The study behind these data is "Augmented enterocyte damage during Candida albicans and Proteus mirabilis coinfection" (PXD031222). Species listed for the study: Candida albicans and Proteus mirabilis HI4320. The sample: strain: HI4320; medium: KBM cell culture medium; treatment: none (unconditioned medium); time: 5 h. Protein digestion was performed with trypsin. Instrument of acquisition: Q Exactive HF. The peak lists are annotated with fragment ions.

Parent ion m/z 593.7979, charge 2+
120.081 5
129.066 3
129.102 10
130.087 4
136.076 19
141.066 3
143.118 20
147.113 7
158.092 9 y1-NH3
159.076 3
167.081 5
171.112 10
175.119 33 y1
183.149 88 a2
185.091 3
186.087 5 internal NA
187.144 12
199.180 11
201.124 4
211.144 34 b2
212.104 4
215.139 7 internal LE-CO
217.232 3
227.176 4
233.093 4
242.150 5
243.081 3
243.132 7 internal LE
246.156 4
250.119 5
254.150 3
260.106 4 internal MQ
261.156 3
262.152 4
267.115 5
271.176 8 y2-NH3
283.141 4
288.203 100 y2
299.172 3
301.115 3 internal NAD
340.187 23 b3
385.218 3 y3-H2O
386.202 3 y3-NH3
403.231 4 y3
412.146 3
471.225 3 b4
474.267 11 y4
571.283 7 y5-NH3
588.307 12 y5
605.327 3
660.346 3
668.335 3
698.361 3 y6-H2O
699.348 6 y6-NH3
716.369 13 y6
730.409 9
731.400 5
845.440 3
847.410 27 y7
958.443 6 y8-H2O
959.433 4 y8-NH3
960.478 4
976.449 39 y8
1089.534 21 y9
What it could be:
#1 PLEMQNADLR, probability 99%
Mods: none
Elemental formula: C49H83N15O17S
Calculated monoisotopic mass: 1185.5812 Da
Precursor error: +0.0 ppm
Matched intensity: 70%
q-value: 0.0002
Order not fixed by the main ion series: none